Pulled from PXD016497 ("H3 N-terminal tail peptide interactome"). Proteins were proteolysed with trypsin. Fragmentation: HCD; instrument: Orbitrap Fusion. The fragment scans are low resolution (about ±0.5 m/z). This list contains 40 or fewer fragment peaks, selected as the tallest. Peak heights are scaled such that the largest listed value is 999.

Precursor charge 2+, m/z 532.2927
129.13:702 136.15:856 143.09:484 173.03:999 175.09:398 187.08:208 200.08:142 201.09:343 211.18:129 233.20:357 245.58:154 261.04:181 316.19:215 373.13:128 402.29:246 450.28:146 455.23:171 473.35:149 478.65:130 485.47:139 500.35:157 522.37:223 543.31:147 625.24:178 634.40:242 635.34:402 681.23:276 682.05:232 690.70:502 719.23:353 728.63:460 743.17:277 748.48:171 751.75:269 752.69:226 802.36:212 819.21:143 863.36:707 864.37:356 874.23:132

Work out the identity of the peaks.
173.03 [a2]; 863.36 [y7]; 635.34 [y5]; 175.09 [y1]; 864.37 [y7 isotope]; 201.09 [b2]; 522.37 [y4]; 316.19 [b3]; 748.48 [y6]

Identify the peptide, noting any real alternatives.
TVDLIEFAR 99%

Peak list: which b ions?
b2 and b3.